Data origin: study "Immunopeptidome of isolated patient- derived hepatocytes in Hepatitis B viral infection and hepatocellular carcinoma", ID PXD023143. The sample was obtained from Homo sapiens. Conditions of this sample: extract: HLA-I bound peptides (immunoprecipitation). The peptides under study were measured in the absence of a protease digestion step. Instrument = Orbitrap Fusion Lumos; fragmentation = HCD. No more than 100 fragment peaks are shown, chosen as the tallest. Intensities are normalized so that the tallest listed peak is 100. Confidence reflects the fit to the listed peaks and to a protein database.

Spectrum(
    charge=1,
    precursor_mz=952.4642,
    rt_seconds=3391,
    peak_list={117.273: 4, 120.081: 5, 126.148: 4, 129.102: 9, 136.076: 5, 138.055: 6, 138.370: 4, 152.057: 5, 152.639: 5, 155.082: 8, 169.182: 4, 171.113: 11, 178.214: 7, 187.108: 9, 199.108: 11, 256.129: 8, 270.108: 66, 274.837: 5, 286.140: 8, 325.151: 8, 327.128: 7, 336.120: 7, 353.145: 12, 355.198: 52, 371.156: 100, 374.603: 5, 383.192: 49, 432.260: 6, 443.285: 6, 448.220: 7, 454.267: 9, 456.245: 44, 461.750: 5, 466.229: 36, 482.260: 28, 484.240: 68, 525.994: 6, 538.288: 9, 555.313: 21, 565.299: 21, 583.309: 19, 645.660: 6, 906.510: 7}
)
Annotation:
ion	m/z
b2 +TP	199.108
b3 +G	256.129
b4 +D	371.156
b5 +I	484.240
b6 +V	583.309
b4-18	353.145
b5-18	466.229
b6-18	565.299
a2	171.113
a5	456.245
a6	555.313
int(PG)	155.082
int(VS)	187.108
int(PGD)	270.108
int(GDI)	286.140
int(PGDI)	383.192
int(PGDIV)	482.260
immonium Y	136.076
Suggested sequence: TPGDIVSTY
ID confidence: 0.99
Mods: none
Molecular formula: C42H65N9O16
Precursor mass error: +2.1 ppm
Matched intensity: 72%
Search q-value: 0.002
Protein match: Bromodomain-containing protein 7 (BRD7, Q9NPI1)
Protein positions: 601-609
Protein's organism: Homo sapiens
Precursor neutral mass: 951.457 Da
Stretches of unproven order: T1-P2, S7-Y9